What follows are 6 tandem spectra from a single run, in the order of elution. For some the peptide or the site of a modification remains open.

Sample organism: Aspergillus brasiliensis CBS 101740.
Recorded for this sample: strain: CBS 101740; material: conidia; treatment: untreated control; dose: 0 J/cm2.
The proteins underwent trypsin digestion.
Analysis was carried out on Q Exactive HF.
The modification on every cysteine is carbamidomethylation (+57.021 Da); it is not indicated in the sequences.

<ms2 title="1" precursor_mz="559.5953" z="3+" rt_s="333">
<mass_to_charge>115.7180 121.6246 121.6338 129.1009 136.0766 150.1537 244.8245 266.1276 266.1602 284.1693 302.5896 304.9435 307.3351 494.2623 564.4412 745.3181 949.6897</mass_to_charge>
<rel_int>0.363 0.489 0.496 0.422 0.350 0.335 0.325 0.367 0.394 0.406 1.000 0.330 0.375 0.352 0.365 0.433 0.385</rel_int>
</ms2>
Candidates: no confident match

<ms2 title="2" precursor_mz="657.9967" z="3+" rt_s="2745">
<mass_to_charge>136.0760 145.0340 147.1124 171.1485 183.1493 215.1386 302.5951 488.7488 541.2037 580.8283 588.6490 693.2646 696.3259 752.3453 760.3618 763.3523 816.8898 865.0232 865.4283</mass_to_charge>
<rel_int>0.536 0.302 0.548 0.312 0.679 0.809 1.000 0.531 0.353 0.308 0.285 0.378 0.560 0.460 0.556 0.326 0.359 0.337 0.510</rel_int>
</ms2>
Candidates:
1) ELPIQNVSDEREALCAK [90%]
Share of listed intensity explained: 42%
Order taken from the database: E1-L2, N6-D9, E10-A16
Peak labels: {"y_1": 147.11, "a_2": 215.14, "y_8++": 488.75, "y_12++": 696.33, "y_13++": 760.36, "y_14++": 816.89, "y_15++": 865.43}

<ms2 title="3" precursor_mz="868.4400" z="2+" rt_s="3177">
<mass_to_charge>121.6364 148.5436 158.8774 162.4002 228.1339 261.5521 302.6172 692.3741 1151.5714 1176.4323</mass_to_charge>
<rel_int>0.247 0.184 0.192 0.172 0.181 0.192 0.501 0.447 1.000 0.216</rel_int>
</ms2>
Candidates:
1) GLGAGQTPQSFPGIYRS [60%]
2) other [40%]
Peak labels: {"b_3": 228.13, "y_6": 692.37, "y_10": 1151.57}

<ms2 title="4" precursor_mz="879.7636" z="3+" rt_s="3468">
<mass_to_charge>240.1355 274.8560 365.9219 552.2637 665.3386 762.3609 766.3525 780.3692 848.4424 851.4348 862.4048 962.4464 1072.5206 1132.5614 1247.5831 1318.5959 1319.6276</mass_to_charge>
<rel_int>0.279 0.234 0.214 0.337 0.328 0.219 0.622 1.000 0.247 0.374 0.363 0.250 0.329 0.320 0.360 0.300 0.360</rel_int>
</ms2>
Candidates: none found

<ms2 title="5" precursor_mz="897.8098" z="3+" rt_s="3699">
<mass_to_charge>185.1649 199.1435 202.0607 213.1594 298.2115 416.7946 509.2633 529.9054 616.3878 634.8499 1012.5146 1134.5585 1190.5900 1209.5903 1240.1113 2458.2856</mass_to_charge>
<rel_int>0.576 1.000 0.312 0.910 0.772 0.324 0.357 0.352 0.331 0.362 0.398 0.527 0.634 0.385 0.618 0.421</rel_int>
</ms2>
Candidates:
1) VLVLENAILKEGETTYDREELEK [60%]
2) other [40%]
Peak labels: {"a_2": 185.16, "b_2": 213.16, "internal AIL": 298.21, "y_17++": 1012.51, "y_20++": 1190.59, "y_21++": 1240.11}

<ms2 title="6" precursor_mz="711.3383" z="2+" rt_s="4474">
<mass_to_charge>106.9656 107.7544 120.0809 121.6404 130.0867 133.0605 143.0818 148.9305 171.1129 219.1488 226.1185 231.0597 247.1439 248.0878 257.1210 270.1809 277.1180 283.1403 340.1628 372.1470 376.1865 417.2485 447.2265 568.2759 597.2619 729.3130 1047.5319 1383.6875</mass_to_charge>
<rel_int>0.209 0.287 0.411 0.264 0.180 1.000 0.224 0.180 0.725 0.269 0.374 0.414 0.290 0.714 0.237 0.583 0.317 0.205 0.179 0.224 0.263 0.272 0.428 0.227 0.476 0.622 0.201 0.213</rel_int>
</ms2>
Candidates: no peptide assigned